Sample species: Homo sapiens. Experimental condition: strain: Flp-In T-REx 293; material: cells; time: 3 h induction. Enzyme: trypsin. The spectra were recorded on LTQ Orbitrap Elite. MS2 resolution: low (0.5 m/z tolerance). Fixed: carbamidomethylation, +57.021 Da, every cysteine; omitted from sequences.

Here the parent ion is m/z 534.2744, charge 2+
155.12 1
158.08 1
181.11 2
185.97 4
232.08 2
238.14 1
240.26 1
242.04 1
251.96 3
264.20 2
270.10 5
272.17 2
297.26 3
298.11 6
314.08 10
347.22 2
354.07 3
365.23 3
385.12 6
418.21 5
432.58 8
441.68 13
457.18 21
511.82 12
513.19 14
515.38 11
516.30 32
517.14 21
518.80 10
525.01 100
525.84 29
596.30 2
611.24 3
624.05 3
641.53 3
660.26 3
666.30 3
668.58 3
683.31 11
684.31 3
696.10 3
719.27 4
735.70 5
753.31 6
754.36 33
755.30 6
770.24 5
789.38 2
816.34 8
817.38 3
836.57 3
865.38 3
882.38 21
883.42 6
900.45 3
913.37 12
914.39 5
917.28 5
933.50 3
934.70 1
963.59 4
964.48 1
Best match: NAQAQQEFK(+4.03) (firm, 99%)
Modified residues: a SILAC label on K9
Chemical formula: C45H66[2H]4N14O16
Theoretical neutral mass: 1066.5345 Da
Precursor mass error: -0.3 ppm
Explained intensity: 50%
Cleavages seen: 6 of 8
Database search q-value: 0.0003
Species: Homo sapiens
Neutral mass: 1066.534 Da
Residues whose order the peaks leave open: N1-A2, Q6-E7
Fragment matches:
155.12 1 none
158.08 1 a2
181.11 2 none
185.97 4 b2
232.08 2 none
238.14 1 none
240.26 1 none
242.04 1 none
251.96 3 none
264.20 2 none
270.10 5 none
272.17 2 none
297.26 3 none
298.11 6 y2
314.08 10 b3
347.22 2 none
354.07 3 none
365.23 3 none
385.12 6 b4
418.21 5 none
432.58 8 none
441.68 13 y7++
457.18 21 none
511.82 12 none
513.19 14 b5
515.38 11 none
516.30 32 none
517.14 21 none
518.80 10 none
525.01 100 p-H2O++
525.84 29 none
596.30 2 none
611.24 3 none
624.05 3 none
641.53 3 none
660.26 3 none
666.30 3 y5-NH3
668.58 3 none
683.31 11 y5
684.31 3 y5 isotope
696.10 3 none
719.27 4 none
735.70 5 none
753.31 6 b7-NH3
754.36 33 y6
755.30 6 y6 isotope
770.24 5 b7
789.38 2 none
816.34 8 none
817.38 3 none
836.57 3 none
865.38 3 y7-NH3
882.38 21 y7
883.42 6 y7 isotope
900.45 3 none
913.37 12 none
914.39 5 none
917.28 5 b8
933.50 3 none
934.70 1 none
963.59 4 none
964.48 1 none